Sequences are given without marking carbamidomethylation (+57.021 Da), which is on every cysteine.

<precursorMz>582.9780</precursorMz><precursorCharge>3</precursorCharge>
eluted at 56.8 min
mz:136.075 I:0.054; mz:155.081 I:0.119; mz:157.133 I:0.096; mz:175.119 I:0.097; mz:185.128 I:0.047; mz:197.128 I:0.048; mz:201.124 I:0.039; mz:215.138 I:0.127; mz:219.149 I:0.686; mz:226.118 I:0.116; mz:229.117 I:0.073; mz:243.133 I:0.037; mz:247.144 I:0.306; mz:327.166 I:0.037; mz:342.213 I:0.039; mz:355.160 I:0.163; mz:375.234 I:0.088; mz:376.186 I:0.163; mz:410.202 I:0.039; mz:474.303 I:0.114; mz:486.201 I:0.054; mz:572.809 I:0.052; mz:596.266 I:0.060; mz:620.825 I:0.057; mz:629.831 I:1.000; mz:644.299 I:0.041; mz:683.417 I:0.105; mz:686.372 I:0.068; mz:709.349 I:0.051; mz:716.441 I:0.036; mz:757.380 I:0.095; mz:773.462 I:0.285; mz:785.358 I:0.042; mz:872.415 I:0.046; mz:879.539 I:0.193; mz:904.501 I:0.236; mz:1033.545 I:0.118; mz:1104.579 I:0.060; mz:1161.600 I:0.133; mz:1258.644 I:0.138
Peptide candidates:
#1 FVELPGAEMGK(gg)VTVR (prob. 99%)
Mods: a diglycine remnant of ubiquitin on K11
Formula: C77H127N21O23S
Error: -0.7 ppm
Matched intensity: 81%
Cleavages seen: 12 of 14
Protein's organism: Mus musculus
Observed mass: 1745.912 Da
Residues the ladder does not order: F1-V2, T13-V14
Peaks accounted for: 155.081 [int(PG)] | 175.119 [y1] | 201.124 [int(VT)] | 215.138 [int(EL-CO)] | 219.149 [a2] | 226.118 [int(PGA)] | 229.117 [int(VE)] | 243.133 [int(EL)] | 247.144 [b2] | 342.213 [int(K(gg)V)] | 355.160 [int(PGAE)] | 375.234 [y3] | 376.186 [b3] | 474.303 [y4] | 486.201 [int(PGAEM)] | 620.825 [y11-H2O++] | 629.831 [y11++] | 686.372 [y12++] | 716.441 [y5] | 773.462 [y6] | 904.501 [y7] | 1033.545 [y8] | 1104.579 [y9] | 1161.600 [y10] | 1258.644 [y11]

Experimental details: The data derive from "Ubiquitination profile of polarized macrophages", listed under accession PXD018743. Material from Mus musculus was analysed. Recorded for this sample: material: macrophages; treatment: interleukin-4; extract: K-ε-GG ubiquitin remnant peptide enrichment. The peptides come from proteins digested with trypsin. Data were collected with HCD fragmentation on Q Exactive.